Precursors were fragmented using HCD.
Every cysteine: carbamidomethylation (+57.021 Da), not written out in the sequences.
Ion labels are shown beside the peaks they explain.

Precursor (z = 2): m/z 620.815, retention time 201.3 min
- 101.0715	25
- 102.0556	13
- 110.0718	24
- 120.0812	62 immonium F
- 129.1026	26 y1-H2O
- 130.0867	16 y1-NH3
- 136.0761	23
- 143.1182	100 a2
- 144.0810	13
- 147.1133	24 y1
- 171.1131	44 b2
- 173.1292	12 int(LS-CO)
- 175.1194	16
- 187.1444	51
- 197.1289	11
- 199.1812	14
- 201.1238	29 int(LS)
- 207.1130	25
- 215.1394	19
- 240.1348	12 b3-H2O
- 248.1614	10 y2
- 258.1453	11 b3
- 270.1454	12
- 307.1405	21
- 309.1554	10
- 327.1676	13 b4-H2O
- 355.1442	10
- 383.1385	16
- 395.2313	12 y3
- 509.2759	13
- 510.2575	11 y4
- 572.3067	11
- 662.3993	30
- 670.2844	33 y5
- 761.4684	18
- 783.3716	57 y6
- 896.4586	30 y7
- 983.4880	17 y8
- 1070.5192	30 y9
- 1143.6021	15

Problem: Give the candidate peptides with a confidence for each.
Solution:
1. GLSSLLCN[+0.9840]FTK [confident, 99%]

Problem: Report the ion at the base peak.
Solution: m/z 143.1182 = a2; the first 2 residues (GL), charge 1+, minus CO.

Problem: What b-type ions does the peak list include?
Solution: b2 and b3.

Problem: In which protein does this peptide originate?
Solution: DNA-dependent protein kinase catalytic subunit (PRKDC, P78527), residues 226 to 236.

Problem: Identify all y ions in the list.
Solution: y1, y2, y3, y4, y5, y6, y7, y8 and y9.